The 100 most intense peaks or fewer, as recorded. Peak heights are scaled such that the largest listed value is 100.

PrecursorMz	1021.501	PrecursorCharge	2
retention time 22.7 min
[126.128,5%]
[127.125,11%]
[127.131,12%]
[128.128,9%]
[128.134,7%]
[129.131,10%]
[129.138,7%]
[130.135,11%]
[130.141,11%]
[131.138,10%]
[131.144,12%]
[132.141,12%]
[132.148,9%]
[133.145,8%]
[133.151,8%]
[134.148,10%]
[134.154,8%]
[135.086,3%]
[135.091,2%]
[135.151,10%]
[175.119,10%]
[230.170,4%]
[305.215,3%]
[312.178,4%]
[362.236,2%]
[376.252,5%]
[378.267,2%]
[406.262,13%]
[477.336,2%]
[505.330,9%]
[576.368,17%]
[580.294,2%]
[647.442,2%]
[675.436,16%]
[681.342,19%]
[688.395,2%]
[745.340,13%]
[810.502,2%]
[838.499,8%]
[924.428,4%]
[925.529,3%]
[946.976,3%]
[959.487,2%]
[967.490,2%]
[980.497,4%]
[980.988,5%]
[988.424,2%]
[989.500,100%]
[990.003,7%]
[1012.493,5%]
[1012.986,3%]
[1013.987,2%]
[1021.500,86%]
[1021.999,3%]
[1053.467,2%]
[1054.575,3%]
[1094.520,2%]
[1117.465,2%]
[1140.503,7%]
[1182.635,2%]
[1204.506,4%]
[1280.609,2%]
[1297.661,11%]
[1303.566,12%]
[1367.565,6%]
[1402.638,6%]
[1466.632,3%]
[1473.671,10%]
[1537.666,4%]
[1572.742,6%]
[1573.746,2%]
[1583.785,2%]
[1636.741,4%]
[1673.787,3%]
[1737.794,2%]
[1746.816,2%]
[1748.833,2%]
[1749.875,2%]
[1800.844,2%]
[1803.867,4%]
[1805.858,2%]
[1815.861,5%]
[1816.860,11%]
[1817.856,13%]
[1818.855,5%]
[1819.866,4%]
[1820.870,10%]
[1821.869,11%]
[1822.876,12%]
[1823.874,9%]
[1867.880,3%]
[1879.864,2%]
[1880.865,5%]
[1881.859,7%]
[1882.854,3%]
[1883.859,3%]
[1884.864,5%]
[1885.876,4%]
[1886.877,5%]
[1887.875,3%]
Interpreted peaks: 989.500 -> prec-CH4SO^2, 1021.500 -> prec^2, 681.342 -> y6-CH4SO, 576.368 -> b3, 675.436 -> b4, 745.340 -> y6, 406.262 -> b1, 131.144 -> reporter ion, 1303.566 -> y11-CH4SO, 127.131 -> reporter ion, 132.141 -> reporter ion, 1297.661 -> b9, 127.125 -> reporter ion, 130.141 -> reporter ion, 130.135 -> reporter ion, 129.131 -> reporter ion, 175.119 -> y1, 131.138 -> reporter ion, 135.151 -> reporter ion, 134.148 -> reporter ion, 1473.671 -> y13-CH4SO, 128.128 -> reporter ion, 132.148 -> reporter ion, 505.330 -> b2, 133.145 -> reporter ion, 838.499 -> b5, 134.154 -> reporter ion, 133.151 -> reporter ion, 1140.503 -> y10-CH4SO, 129.138 -> reporter ion, 128.134 -> reporter ion, 990.003 -> prec-CH4SO^2 M+1, 1367.565 -> y11, 1572.742 -> y14-CH4SO, 1402.638 -> y12-CH4SO, 126.128 -> reporter ion, 1012.493 -> prec-H2O^2, 1204.506 -> y10, 924.428 -> y8-CH4SO, 1537.666 -> y13, 312.178 -> y2, 1636.741 -> y14, 1466.632 -> y12, 1021.999 -> prec^2 M+1, 1012.986 -> prec-H2O^2 M+1, 305.215 -> cleaved tag, 925.529 -> b6, 1867.880 -> b14, 1054.575 -> b7, 477.336 -> a2, 1583.785 -> b12, 810.502 -> a5, 580.294 -> y5-CH4SO, 647.442 -> a4, 1053.467 -> y9-CH4SO, 988.424 -> y8, 378.267 -> a1, 1182.635 -> b8, 1117.465 -> y9, 1573.746 -> y14-CH4SO M+1
Candidates: {"(tmtpro)-TVAVYSEQDTGQM(ox)HR": "high, 99%"}
Monoisotopic mass: 2040.9859 Da
Backbone bonds with an ion: 12 of 14
Neutral mass: 2040.987 Da

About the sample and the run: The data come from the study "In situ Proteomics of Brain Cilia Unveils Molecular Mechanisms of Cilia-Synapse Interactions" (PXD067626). The sample is from Mus musculus. Enzyme used for proteolysis: trypsin. Ion dissociation was performed by HCD.